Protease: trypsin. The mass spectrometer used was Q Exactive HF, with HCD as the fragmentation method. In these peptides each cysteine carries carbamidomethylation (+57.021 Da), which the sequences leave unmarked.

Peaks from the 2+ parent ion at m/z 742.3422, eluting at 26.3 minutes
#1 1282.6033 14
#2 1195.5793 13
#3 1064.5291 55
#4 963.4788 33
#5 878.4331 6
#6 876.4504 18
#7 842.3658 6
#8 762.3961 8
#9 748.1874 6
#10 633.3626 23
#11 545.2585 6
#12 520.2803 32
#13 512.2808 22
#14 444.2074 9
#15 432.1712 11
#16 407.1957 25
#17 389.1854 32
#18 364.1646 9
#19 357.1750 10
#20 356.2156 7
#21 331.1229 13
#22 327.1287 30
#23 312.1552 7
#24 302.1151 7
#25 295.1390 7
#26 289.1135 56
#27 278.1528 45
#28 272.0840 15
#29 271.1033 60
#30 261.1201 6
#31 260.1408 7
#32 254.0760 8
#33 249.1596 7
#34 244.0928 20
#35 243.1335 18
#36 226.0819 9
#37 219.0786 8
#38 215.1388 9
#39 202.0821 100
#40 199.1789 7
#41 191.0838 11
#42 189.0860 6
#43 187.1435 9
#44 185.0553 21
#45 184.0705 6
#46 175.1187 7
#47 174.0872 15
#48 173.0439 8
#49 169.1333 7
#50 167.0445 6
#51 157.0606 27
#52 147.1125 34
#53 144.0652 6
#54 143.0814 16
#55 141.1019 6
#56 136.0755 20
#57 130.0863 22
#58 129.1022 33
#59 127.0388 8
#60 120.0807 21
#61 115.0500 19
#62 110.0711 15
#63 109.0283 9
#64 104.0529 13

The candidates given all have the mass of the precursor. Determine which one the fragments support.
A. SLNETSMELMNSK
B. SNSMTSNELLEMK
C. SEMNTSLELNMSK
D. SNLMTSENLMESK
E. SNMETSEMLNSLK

Choice B (SNSMTSNELLEMK). Per candidate, the matched b and y ions number 3 for A, 12 for B, 1 for C, 3 for D and 3 for E.

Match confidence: confident, 99%
Peak identities:
- 202.08: b2+
- 271.10: b3-H2O+
- 289.11: b3+
- 1064.53: y9+
- 278.15: y2+
- 147.11: y1+
- 963.48: y8+
- 129.10: y1-H2O+
- 520.28: y4+
- 389.19: y3-H2O+
- 407.20: y3+
- 633.36: y5+
- 130.09: y1-NH3+
- 185.06: b2-NH3+
- 244.09: int(NE)
- 876.45: y7+
- 243.13: int(EL)
- 272.08: b3-NH3+
- 174.09: a2+
- 1282.60: y11+
- 1195.58: y10+
- 104.05: immonium M
- 331.12: int(SNE)
- 191.08: int(SM-CO)
- 432.17: int(TSNE)
- 357.18: int(NEL)
- 215.14: int(EL-CO)
- 444.21: int(SNEL)
- 226.08: int(NE-H2O)
- 219.08: int(SM)
- 356.22: int(ELL)
- 260.14: y2-H2O+
- 189.09: int(TS)
- 184.07: b2-H2O+
- 261.12: a3+